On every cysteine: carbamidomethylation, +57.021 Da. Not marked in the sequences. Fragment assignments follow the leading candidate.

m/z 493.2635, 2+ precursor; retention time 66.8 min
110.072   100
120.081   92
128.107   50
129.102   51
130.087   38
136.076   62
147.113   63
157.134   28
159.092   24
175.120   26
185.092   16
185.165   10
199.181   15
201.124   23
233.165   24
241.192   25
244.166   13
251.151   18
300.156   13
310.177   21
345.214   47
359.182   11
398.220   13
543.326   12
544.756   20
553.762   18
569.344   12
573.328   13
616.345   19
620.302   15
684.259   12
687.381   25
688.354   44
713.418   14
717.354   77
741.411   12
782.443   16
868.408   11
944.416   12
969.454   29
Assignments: 147.11 -> y1 | 345.21 -> y3 | 573.33 -> y5 | 688.35 -> y6 | 185.09 -> b2 | 129.10 -> y1-H2O | 130.09 -> y1-NH3
Suggested sequence: [+42.0106]-AAIDVEPTK
Match probability: 0.99
Chemical formula: C43H72N10O16; Mass error: -0.3 ppm; Matched intensity: 24%; Bonds covered: 5 of 8; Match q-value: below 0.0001; Protein: Septin (101740267, A0A8R2ANW9); Neutral mass: 984.512 Da

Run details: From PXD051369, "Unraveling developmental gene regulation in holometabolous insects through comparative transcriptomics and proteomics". In terms of species, the sample is from Bombyx mori. Peptides were generated by digestion with trypsin. Fragmentation by HCD; spectra measured on Orbitrap Exploris 480.